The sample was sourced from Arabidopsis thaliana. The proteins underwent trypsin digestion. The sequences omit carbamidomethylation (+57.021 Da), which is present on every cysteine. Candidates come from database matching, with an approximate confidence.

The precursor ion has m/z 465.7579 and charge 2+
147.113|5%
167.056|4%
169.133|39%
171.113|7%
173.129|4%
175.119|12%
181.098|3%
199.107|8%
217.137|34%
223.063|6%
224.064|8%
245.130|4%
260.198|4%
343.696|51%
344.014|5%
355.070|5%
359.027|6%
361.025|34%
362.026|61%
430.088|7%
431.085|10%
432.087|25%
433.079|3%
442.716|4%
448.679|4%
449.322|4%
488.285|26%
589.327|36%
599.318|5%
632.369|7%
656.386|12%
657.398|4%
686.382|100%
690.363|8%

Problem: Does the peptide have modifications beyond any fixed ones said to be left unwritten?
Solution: No reportable modification.

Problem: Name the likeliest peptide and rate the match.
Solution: LMPTALER
Probability: 0.90

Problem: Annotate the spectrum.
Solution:
171.113 int(PT-CO)
175.119 y1
181.098 int(PT-H2O)
199.107 int(PT)
217.137 a2
245.130 b2
343.696 y6++
488.285 y4
589.327 y5
686.382 y6